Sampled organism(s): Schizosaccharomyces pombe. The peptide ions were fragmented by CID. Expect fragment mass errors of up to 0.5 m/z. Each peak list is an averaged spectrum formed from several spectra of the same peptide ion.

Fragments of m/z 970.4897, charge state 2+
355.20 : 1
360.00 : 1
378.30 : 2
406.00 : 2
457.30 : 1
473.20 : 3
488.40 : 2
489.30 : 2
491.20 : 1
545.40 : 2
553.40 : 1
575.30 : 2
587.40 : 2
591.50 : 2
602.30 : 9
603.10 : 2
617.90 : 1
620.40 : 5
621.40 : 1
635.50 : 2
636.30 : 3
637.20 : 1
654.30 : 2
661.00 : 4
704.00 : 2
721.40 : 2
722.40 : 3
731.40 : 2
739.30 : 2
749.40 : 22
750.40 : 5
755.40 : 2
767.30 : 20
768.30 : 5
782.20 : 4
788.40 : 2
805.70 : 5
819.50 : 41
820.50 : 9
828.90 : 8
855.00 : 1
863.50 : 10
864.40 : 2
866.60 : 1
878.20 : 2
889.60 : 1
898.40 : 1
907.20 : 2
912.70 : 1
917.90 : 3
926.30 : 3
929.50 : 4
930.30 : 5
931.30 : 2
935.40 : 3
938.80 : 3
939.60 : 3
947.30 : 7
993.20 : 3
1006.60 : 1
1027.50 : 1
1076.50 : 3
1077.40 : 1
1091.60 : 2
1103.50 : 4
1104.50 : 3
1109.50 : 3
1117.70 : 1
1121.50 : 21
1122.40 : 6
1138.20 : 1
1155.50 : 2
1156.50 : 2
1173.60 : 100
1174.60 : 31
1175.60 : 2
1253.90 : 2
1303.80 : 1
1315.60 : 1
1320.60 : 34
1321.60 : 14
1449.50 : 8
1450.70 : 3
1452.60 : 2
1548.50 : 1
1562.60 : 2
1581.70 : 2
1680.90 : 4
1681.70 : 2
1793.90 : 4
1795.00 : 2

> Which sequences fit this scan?
TLYLEFPEQPSM(+15.99)EVLK, 99%

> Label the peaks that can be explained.
635.50 (y5+) | 722.40 (y6+) | 819.50 (y7+) | 947.30 (y8+) | 1076.50 (y9+) | 1173.60 (y10+) | 587.40 (y10++) | 1320.60 (y11+) | 661.00 (y11++) | 1449.50 (y12+) | 863.50 (y14++) | 620.40 (b5+) | 767.30 (b6+) | 1121.50 (b9+) | 1680.90 (b14+) | 1793.90 (b15+) | 929.50 (y8-H2O+) | 930.30 (y8-NH3+) | 1155.50 (y10-H2O+) | 473.20 (b4-H2O+) | 602.30 (b5-H2O+) | 749.40 (b6-H2O+) | 1103.50 (b9-H2O+) | 739.30 (a6+) | 621.40 (b5+ isotope) | 750.40 (b6-H2O+ isotope) | 768.30 (b6+ isotope) | 820.50 (y7+ isotope) | 931.30 (y8-NH3+ isotope) | 1077.40 (y9+ isotope) | 1122.40 (b9+ isotope) | 1174.60 (y10+ isotope) | 1321.60 (y11+ isotope) | 1450.70 (y12+ isotope) | 1795.00 (b15+ isotope)

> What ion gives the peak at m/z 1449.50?
Peak at m/z 1449.50, assigned y12+: the last 12 residues (EFPEQPSMEVLK), charge 1+.

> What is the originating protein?
Histidine biosynthesis bifunctional protein his7 (his7, O59667), residues 151 to 166.

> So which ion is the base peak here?
The peak at m/z 1173.60 is the ion y10+, which here means the last 10 residues (PEQPSMEVLK), charge 1+.